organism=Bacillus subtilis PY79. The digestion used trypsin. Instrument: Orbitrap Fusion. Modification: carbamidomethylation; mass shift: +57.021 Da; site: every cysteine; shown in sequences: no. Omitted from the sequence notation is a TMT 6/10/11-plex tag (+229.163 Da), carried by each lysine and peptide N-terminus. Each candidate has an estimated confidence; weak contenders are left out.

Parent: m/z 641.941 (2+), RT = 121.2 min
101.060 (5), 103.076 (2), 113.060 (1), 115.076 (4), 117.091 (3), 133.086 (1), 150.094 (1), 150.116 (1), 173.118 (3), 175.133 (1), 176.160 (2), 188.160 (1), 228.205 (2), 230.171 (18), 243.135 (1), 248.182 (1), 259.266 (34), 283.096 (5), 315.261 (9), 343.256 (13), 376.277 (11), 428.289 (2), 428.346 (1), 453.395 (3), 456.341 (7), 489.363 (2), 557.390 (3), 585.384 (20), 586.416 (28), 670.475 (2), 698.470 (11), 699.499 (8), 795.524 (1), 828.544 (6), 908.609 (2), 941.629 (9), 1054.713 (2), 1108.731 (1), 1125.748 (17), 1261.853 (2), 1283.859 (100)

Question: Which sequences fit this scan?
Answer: ILQLPIK
Confidence in the match: 90%

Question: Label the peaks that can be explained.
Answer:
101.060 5 n/a
103.076 2 n/a
113.060 1 n/a
115.076 4 n/a
117.091 3 n/a
133.086 1 n/a
150.094 1 n/a
150.116 1 n/a
173.118 3 n/a
175.133 1 n/a
176.160 2 n/a
188.160 1 n/a
228.205 2 n/a
230.171 18 cleaved tag
243.135 1 n/a
248.182 1 n/a
259.266 34 n/a
283.096 5 n/a
315.261 9 a(1)
343.256 13 b(1)
376.277 11 y(1)
428.289 2 n/a
428.346 1 a(2)
453.395 3 n/a
456.341 7 b(2)
489.363 2 y(2)
557.390 3 n/a
585.384 20 n/a
586.416 28 y(3)
670.475 2 n/a
698.470 11 n/a
699.499 8 y(4)
795.524 1 n/a
828.544 6 n/a
908.609 2 n/a
941.629 9 n/a
1054.713 2 n/a
1108.731 1 n/a
1125.748 17 n/a
1261.853 2 n/a
1283.859 100 n/a

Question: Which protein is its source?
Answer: Homoserine dehydrogenase (hom, P19582), residues 379 to 385.

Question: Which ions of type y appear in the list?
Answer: y1, y2, y3 and y4.

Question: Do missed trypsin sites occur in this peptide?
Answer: The peptide contains none.

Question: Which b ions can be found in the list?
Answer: b1 and b2.